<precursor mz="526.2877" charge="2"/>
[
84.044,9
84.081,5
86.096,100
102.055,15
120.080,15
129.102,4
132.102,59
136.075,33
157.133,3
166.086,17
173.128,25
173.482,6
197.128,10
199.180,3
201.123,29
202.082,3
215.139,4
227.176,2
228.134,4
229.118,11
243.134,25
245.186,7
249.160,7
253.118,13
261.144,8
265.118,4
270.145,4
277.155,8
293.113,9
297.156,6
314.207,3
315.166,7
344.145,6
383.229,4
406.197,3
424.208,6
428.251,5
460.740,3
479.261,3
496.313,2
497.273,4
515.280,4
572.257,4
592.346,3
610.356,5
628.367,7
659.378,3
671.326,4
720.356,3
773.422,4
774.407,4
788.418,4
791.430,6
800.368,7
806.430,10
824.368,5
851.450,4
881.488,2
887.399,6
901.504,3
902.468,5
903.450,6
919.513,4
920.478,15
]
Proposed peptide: SILNSLYEL
Estimated confidence: 99%
Modified residues: none
Theoretical neutral mass: 1050.5597 Da
Explained intensity: 72%
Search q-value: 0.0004
Protein: Ryanodine receptor 2 (RYR2, Q92736)
Neutral mass: 1050.561 Da
Order not shown by the fragments: S1-I2
Labelled peaks:
[
84.044,9 "imm E-H2O"
84.081,5 "?"
86.096,100 "imm L/I"
102.055,15 "imm E"
120.080,15 "?"
129.102,4 "?"
132.102,59 "y1"
136.075,33 "imm Y"
157.133,3 "?"
166.086,17 "?"
173.128,25 "a2"
173.482,6 "?"
197.128,10 "?"
199.180,3 "IL-CO internal"
201.123,29 "b2"
202.082,3 "NS internal"
215.139,4 "?"
227.176,2 "IL internal"
228.134,4 "LN internal"
229.118,11 "?"
243.134,25 "y2-H2O"
245.186,7 "?"
249.160,7 "LY-CO internal"
253.118,13 "?"
261.144,8 "y2"
265.118,4 "YE-CO internal"
270.145,4 "?"
277.155,8 "LY internal"
293.113,9 "YE internal"
297.156,6 "LNS-H2O internal"
314.207,3 "b3"
315.166,7 "LNS internal"
344.145,6 "?"
383.229,4 "?"
406.197,3 "y3-H2O"
424.208,6 "y3"
428.251,5 "b4"
460.740,3 "?"
479.261,3 "?"
496.313,2 "?"
497.273,4 "b5-H2O"
515.280,4 "b5"
572.257,4 "?"
592.346,3 "?"
610.356,5 "b6-H2O"
628.367,7 "b6"
659.378,3 "?"
671.326,4 "?"
720.356,3 "y6-H2O"
773.422,4 "b7-H2O"
774.407,4 "b7-NH3"
788.418,4 "?"
791.430,6 "b7"
800.368,7 "?"
806.430,10 "?"
824.368,5 "?"
851.450,4 "y7"
881.488,2 "?"
887.399,6 "?"
901.504,3 "?"
902.468,5 "b8-H2O"
903.450,6 "b8-NH3"
919.513,4 "?"
920.478,15 "b8"
]
Looks chimeric with: DIIDDVESF, 2+, precursor 526.74. Ions: y1 166.086, b2 229.118, y2 253.118, b5 572.257, b6 671.326, b7 800.368, y7 824.368, b8 887.399

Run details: Sample origin: Homo sapiens. Sample details: run type: fraction series; strain: SK-N-MC expressing HLA-A*02:01; material: cells; health: Ewing sarcoma; treatment: interferon gamma; dose: 100 IU/mL; time: 24 h; extract: HLA class I peptides (bb7.2 immunoprecipitation); fraction: 8. Protease digestion: not performed. Tandem mass spectra were obtained on Orbitrap Fusion by means of HCD fragmentation.